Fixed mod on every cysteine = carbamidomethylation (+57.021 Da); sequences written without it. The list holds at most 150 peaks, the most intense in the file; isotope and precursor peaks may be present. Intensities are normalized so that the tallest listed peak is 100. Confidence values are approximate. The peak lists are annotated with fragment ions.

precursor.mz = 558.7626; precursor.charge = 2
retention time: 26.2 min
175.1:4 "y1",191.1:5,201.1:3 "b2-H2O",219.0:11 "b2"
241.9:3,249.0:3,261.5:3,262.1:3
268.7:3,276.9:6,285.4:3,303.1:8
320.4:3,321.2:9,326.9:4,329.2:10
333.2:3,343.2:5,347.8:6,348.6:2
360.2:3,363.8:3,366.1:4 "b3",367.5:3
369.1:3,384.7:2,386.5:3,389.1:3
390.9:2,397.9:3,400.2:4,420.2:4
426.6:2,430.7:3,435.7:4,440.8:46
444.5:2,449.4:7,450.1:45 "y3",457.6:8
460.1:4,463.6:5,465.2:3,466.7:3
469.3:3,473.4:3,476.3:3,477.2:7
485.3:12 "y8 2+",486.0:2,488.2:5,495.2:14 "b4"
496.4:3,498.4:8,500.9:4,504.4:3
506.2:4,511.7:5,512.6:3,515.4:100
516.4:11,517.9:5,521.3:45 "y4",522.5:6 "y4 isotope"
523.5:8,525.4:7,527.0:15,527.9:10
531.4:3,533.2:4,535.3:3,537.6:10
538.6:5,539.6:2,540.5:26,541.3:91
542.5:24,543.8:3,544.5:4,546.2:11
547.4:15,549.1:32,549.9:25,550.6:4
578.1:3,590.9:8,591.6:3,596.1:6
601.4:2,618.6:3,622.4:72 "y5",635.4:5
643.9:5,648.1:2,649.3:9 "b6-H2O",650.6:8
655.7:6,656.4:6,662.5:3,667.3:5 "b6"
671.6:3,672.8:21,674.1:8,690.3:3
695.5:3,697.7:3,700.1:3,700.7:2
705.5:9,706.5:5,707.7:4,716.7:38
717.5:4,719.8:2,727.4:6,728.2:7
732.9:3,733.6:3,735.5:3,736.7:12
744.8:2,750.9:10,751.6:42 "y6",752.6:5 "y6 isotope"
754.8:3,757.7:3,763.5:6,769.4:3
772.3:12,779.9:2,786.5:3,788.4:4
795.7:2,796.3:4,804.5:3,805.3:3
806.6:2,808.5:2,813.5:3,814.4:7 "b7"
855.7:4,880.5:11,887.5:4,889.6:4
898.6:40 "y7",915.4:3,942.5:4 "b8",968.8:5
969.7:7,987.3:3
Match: FAFETAM[+15.9949]QR, 99%
Chemical formula: C49H73N13O15S
Theoretical neutral mass: 1115.5070 Da
Intensity explained: 25%
Backbone bonds with an ion: 8 of 8
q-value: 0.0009
Neutral mass: 1115.511 Da
Residues whose order the peaks leave open: none

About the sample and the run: Protein digestion was performed with trypsin. The technique used to fragment the peptides was CID. Expect fragment mass errors of up to 0.5 m/z.